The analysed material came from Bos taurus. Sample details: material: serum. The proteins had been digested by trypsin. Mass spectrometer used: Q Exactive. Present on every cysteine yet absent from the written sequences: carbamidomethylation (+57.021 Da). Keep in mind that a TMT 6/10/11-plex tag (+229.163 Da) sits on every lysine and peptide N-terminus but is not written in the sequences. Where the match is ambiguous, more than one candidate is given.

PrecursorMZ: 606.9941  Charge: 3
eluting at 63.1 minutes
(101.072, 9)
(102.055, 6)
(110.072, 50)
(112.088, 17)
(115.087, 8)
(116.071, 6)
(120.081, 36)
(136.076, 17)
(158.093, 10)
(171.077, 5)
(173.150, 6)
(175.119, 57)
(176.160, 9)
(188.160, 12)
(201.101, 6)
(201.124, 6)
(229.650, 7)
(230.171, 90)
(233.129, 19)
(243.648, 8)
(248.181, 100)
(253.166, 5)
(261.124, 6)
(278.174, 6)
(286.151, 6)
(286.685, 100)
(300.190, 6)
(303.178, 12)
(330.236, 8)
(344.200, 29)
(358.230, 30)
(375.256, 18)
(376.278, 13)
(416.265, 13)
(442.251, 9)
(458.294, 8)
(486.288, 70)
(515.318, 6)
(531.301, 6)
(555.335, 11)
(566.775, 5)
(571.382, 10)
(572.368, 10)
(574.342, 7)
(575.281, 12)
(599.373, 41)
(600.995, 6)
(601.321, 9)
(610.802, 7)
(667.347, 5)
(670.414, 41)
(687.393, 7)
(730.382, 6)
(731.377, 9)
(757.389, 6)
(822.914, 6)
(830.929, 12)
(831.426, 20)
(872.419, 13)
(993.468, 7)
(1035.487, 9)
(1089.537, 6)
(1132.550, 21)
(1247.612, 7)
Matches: {"QQLAPYSDDLRQR": "99%"}
Modifications: only the fixed ones
Theoretical neutral mass: 1817.9587 Da
Mass error: +1.0 ppm
Backbone bonds with an ion: 8 of 12
Organism: Bos taurus
Residues the ladder does not order: P5-D8, L10-R11
Annotation: 175.119 [y1] | 303.178 [y2] | 572.368 [y4] | 286.685 [y4(2+)] | 687.393 [y5] | 344.200 [y5(2+)] | 575.281 [y9(2+)] | 610.802 [y10(2+)] | 667.347 [y11(2+)] | 731.377 [y12(2+)] | 358.230 [b1] | 486.288 [b2] | 599.373 [b3] | 670.414 [b4] | 1247.612 [b9] | 158.093 [y1-NH3] | 286.151 [y2-NH3] | 442.251 [y3-NH3] | 555.335 [y4-NH3] | 278.174 [y4-NH3(2+)] | 872.419 [y7-NH3] | 1035.487 [y8-NH3] | 1132.550 [y9-NH3] | 566.775 [y9-NH3(2+)] | 330.236 [a1] | 458.294 [a2] | 571.382 [a3] | 600.995 [precursor-H2O(3+)] | 601.321 [precursor-NH3(3+)] | 233.129 [internal-PY-CO] | 261.124 [internal-PY] | 101.072 [Imm-Q] | 112.088 [Imm-R-NH3] | 136.076 [Imm-Y] | 230.171 [tag ion]